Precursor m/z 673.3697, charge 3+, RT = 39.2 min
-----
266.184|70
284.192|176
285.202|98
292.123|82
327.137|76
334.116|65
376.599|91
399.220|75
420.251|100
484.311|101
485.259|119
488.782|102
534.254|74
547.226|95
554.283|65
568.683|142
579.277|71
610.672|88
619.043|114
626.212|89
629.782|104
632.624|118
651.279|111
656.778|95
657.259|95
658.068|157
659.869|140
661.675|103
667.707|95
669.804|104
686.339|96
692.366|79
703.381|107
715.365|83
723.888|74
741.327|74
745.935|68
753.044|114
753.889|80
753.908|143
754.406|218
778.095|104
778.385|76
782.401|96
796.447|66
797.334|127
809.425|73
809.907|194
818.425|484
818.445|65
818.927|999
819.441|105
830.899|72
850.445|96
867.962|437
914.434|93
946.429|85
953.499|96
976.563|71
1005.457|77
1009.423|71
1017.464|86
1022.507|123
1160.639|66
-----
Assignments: y7 2+ (420.25); y8 (976.56); y8 2+ (488.78); y10 (1160.64); y12 2+ (659.87); y13 2+ (703.38); y14 2+ (753.91); y15 2+ (818.43); y16 2+ (867.96); b3 (284.19); y15-H2O 2+ (809.43); y15-NH3 2+ (809.91); b3-H2O (266.18); precursor-NH3 3+ (667.71); int(GLVE) (399.22); y14 2+ iso1 (754.41)
Assignment: LGLVETSSASPHVTHITIR (0.90)
Matched intensity: 32%
Backbone bonds with an ion: 8 of 18
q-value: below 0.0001
Protein: Ubiquitin-protein ligase E3B (UBE3B, Q7Z3V4)
Protein positions: 668-686
Protein's organism: Homo sapiens
Order not shown by the fragments: L1-L3, S8-A9, S10-P11, V13-R19

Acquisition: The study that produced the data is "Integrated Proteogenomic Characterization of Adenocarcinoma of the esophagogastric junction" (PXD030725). Organism: Homo sapiens. Conditions of this sample: material: esophagogastric junction tissue. The protease here was trypsin. Source instrument: autoflex.